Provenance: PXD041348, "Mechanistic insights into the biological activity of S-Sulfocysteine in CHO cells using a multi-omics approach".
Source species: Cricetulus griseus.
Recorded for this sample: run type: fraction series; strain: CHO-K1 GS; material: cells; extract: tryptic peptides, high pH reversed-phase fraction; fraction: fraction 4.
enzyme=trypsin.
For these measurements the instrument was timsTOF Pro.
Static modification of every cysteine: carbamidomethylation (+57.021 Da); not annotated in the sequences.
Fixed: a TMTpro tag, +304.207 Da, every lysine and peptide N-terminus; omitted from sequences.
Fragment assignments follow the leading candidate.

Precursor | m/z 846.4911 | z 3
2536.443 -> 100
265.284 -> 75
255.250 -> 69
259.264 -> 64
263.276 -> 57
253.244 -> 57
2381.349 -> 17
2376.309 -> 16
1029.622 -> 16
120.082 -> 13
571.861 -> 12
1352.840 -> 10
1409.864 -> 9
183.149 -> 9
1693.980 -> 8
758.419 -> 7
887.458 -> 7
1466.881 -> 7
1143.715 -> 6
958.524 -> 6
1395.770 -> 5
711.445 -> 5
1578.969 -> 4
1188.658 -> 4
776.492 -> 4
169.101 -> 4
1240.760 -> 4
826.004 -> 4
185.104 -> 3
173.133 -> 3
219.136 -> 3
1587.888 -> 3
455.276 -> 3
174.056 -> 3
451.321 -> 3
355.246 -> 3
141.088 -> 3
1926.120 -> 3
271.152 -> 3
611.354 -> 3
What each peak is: 451.321 is y1 +K | 611.354 is y2 +C | 758.419 is y3 +F | 887.458 is y4 +E | 1395.770 is y10 | 1029.622 is b3 +KEY | 571.861 is b4 2+ +L | 1352.840 is b6 +PI | 1409.864 is b7 +G | 1466.881 is b8 +G | 826.004 is b10 2+ +LA | 120.082 is imm F
Candidate sequences: {"KEYLPIGGLAEFCK": 0.99}
PTMs: only the fixed ones | Chemical formula: C99[13C]21H192N20[15N]6O30S | Mass error: -1.2 ppm | Matched intensity: 15% | Cleavages seen: 9 of 13 | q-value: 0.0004